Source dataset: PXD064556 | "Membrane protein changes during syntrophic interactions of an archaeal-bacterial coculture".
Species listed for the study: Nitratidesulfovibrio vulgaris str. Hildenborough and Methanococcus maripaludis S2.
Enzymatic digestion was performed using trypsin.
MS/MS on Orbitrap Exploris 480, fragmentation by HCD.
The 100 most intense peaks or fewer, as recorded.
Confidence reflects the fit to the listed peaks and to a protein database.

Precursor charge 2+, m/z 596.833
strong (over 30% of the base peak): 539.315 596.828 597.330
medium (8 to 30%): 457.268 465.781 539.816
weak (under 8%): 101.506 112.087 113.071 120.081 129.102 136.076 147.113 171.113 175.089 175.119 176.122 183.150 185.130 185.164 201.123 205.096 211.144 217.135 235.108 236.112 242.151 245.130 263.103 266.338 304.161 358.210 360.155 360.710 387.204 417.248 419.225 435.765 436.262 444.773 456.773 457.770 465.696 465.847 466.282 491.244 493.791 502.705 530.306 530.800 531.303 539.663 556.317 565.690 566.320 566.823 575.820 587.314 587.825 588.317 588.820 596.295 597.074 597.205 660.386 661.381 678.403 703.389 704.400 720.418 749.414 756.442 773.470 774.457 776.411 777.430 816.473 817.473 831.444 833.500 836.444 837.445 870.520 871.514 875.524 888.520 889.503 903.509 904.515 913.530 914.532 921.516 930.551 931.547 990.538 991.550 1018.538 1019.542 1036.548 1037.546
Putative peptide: DFPIFRIER [0.99]
Mods: none; Monoisotopic mass: 1191.6400 Da; Matched intensity: 92%; Backbone bonds with an ion: 7 of 8; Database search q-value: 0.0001; Species: Methanococcus maripaludis; Precursor neutral mass: 1191.651 Da; Residues the ladder does not order: F5-R6
Peaks accounted for:
imm. R-NH3	112.087
imm. F	120.081
y1	175.119
y1 M+1	176.122
internal PI-CO	183.150
internal PI	211.144
internal FP-CO	217.135
a2	235.108
a2 M+1	236.112
internal FP	245.130
b2	263.103
y2	304.161
internal FPI	358.210
b3	360.155
y5++	360.710
y3	417.248
y7-H2O++	456.773
y7-NH3++	457.268
y7-NH3++ M+1	457.770
y7++	465.781
y7++ M+1	466.282
y8-H2O++	530.306
y8-NH3++	530.800
y8-NH3++ M+1	531.303
y8++	539.315
y8++ M+1	539.816
y4-NH3	556.317
parent-H2O++	587.825
parent-NH3++	588.317
parent-NH3++ M+1	588.820
parent++	596.828
parent++ M+1	597.330
y5-NH3	703.389
y5	720.418
internal PIFRIE	756.442
b6	776.411
y6-NH3	816.473
y6-NH3 M+1	817.473
y6	833.500
b7	889.503
y7-NH3	913.530
y7-NH3 M+1	914.532
y7	930.551
y7 M+1	931.547
a8	990.538
a8 M+1	991.550
b8	1018.538
b8 M+1	1019.542